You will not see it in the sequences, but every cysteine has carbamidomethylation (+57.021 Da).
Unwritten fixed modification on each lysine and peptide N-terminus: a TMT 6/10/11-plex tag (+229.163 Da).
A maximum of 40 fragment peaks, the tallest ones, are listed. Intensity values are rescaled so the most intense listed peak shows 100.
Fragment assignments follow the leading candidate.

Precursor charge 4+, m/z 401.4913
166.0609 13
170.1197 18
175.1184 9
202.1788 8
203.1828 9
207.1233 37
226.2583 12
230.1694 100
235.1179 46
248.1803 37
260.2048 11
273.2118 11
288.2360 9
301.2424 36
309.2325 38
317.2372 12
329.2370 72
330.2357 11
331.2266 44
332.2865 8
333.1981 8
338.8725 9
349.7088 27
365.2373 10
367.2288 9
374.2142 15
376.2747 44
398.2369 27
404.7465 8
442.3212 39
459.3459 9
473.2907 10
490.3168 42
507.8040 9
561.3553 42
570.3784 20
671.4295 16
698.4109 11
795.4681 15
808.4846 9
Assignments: 376.27 y1 +K, 490.32 y2 +N, 561.36 y3 +A, 698.41 y4 +H, 349.71 y4++, 795.47 y5 +P, 398.24 y5++, 329.24 b1 +V, 442.32 b2 +I, 570.38 b3 +Q, 671.43 b4 +T, 808.48 b5 +H, 404.75 b5++, 473.29 y2-NH3, 301.24 a1, 207.12 int(HP-CO), 235.12 int(HP), 230.17 cleaved tag
Potential peptides:
#1 VIQTHPHANK (0.99)
Elemental formula: C66[13C]8H121N19[15N]2O18
Intensity explained: 65%
Cleavages seen: 9 of 9
Source protein: Actin-histidine N-methyltransferase (SETD3, Q86TU7)
Residues: 223-232
Observed mass: 1601.936 Da

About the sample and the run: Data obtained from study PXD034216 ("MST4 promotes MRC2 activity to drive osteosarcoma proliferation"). Derived from Homo sapiens. Recorded for this sample: strain: SaOS-2; material: osteosarcoma cells; tmt mix: MST4 overexpression and empty vector control, three replicates each. Digestion of the proteins employed trypsin. Spectra were recorded on Orbitrap Fusion using HCD fragmentation.